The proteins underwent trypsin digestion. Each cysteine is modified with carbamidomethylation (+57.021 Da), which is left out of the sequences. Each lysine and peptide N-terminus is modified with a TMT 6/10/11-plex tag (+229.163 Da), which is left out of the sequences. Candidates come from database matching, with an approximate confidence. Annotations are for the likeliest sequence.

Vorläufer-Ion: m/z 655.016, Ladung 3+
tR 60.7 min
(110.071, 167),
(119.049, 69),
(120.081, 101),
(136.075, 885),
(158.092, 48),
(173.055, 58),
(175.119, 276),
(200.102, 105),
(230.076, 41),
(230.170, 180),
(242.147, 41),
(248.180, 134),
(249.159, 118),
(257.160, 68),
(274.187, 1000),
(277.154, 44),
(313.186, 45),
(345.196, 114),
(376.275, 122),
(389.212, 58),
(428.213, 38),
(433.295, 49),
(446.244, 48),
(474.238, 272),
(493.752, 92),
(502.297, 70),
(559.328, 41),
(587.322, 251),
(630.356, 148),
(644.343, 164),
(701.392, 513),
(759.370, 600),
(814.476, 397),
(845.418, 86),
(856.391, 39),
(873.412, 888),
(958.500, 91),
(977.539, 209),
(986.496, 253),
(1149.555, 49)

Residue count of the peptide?
15 residues.

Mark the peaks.
imm. Y at 136.075, y1-NH3 at 158.092, internal-GD at 173.055, y1 at 175.119, internal-AQ at 200.102, internal-DN at 230.076, whole tag at 230.170, internal-QL at 242.147, internal-LY-CO at 249.159, y2-NH3 at 257.160, y2 at 274.187, internal-LY at 277.154, internal-IAQ at 313.186, b1 at 345.196, y3 at 389.212, internal-AQLD at 428.213, a2 at 446.244, b2 at 474.238, y4 at 502.297, a3 at 559.328, b3 at 587.322, y5 at 630.356, b4 at 644.343, y6 at 701.392, b5 at 759.370, y7 at 814.476, a6 at 845.418, b6-NH3 at 856.391, b6 at 873.412, a7 at 958.500, y8 at 977.539, b7 at 986.496, b8 at 1149.555

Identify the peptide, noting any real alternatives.
  DELGDNLYIAQLDVR (confidence 99%)

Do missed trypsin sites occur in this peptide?
No site was missed.

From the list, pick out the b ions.
b1, b2, b3, b4, b5, b6, b7 and b8.

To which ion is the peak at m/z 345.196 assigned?
m/z 345.196, ion b1, the first residue (D), charge 1+.

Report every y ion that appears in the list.
y1, y2, y3, y4, y5, y6, y7 and y8.